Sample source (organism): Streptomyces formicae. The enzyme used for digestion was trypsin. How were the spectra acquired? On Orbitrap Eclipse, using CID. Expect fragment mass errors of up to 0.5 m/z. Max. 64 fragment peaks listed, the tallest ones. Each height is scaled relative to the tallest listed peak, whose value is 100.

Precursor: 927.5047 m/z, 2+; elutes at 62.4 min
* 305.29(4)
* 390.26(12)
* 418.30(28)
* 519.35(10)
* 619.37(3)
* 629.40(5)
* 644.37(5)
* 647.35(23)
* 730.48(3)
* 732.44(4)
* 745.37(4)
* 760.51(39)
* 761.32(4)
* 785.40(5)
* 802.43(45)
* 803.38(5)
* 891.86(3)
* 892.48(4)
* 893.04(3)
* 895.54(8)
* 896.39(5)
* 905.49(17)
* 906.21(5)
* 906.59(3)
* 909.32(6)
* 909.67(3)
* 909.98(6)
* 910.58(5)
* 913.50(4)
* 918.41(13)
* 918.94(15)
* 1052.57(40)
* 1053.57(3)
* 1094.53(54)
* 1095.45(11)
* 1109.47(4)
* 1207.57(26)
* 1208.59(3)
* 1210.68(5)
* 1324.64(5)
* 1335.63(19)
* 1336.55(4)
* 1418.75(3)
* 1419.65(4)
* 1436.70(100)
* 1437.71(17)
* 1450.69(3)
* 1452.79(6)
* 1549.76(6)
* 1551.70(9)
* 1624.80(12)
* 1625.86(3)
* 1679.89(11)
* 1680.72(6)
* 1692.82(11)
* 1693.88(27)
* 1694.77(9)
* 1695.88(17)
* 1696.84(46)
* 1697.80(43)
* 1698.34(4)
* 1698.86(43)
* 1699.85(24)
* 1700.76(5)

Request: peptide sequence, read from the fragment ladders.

Precursor: m/z 927.5047; charge: 2+; neutral mass: 1852.995 Da.

In the y series, reading runs from the C-terminus and begins at water plus a proton (19.018):
y? 644.37: +625.35 = residues left unassigned
y? 745.37: +101.00 = T
y? 802.43: +57.06 = G
y? 1094.53: +292.10 = a gap that fits E + Y (order open)
y? 1207.57: +113.04 = L/I
y? 1335.63: +128.06 = Q
y? 1436.70: +101.07 = T
From: last y ion; to: whole peptide (MH+); difference: 417.30 = L/I with the terminal +304.21

b ladder, read from the N-terminal end, beginning with a proton (1.007):
b1 418.30: +417.29 = L/I with the terminal +304.21
b2 519.35: +101.05 = T
b3 647.35: +128.00 = Q
b4 760.51: +113.16 = L/I
b6 1052.57: +292.06 = a gap that fits E + Y (order open)
b7 1109.47: +56.90 = G
b8 1210.68: +101.21 = T
b9 1324.64: +113.96 = N
b10 1452.79: +128.15 = Q
b11 1551.70: +98.91 = V
b12 1679.89: +128.19 = Q
Subtracting water and the last b ion from MH+: 156.10 = R

Sequence with mass gaps: [+304.2071]-LTQL[gap 292.06]GTNQVQR. Each L may be isoleucine.

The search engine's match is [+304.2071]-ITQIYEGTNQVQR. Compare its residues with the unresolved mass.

Gap 292.06 -> YE (292.106)
Peptide mass: 1852.997 Da (calculated).

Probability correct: 0.99
Assigned peaks: a1 = 390.26, b1 = 418.30, b2 = 519.35, a3 = 619.37, b3-H2O = 629.40, y5 = 644.37, b3 = 647.35, a4 = 732.44, y6 = 745.37, b4 = 760.51, b4 M+1 = 761.32, y7-NH3 = 785.40, y7 = 802.43, y7 M+1 = 803.38, a5 = 895.54, b5-H2O = 905.49, y8-H2O = 913.50, precursor-H2O^2+ = 918.41, b6 = 1052.57, b6 M+1 = 1053.57, y9 = 1094.53, y9 M+1 = 1095.45, b7 = 1109.47, y10 = 1207.57, y10 M+1 = 1208.59, b8 = 1210.68, b9 = 1324.64, y11 = 1335.63, y11 M+1 = 1336.55, y12-H2O = 1418.75, y12-NH3 = 1419.65, y12 = 1436.70, y12 M+1 = 1437.71, b10 = 1452.79, b11 = 1551.70, b12 = 1679.89, b12 M+1 = 1680.72